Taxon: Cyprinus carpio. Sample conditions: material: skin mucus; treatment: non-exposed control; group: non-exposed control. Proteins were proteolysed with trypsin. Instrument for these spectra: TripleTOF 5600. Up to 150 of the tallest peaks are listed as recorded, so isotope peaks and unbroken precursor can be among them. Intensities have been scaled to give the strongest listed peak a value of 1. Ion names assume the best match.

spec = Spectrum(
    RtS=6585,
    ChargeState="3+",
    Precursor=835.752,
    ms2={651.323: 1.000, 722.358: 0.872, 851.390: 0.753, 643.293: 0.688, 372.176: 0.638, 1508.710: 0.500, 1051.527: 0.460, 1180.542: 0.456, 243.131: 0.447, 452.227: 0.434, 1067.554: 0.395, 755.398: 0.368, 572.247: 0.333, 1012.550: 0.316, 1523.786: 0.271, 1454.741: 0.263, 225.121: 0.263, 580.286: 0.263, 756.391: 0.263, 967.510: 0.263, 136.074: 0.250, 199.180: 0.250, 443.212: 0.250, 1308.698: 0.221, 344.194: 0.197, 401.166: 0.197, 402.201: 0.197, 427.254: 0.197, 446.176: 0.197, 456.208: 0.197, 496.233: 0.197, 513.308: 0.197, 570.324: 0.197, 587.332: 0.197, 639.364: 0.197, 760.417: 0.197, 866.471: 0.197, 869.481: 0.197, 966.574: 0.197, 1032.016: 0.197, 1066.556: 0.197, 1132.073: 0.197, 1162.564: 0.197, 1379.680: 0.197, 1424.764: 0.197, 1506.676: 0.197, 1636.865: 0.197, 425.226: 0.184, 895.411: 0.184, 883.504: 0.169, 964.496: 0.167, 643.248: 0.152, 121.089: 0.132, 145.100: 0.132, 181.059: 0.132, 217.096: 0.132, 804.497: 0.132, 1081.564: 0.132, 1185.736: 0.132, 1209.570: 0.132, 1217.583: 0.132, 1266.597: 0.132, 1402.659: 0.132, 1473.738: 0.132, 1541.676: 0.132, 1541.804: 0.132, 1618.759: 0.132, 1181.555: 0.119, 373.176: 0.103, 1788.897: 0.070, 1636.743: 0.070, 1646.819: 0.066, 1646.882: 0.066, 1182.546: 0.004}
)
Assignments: y3 (452.227), y4 (580.286), y5 (651.323), y6 (722.358), y7 (851.390), y8 (964.496), y9 (1051.527), y10 (1180.542), y12 (1379.680), y13 (1508.710), y17++ (967.510), y18++ (1032.016), y19++ (1067.554), y20++ (1132.073), b2 (243.131), b3 (372.176), b4 (443.212), b5 (572.247), b6 (643.293), b7 (756.391), b13 (1454.741), y10-H2O (1162.564), y14-H2O (1618.759), b2-H2O (225.121), b14-H2O (1523.786), b15-H2O (1636.865), internal EAEA (401.166), internal EALL (427.254), Y immonium (136.074), b3 13C (373.176), y10 13C (1181.555)
Proposed peptide: (ac)-SIEAEALLQEAKESIEAAQNYR
Confidence: 99%
Modifications: acetylation on the N-terminus
Formula: C107H173N29O40
Matched intensity: 61%
Cleavages seen: 16 of 21
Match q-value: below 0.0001
Order not shown by the fragments: S1-I2, L8-Q9, A11-K12, N20-R22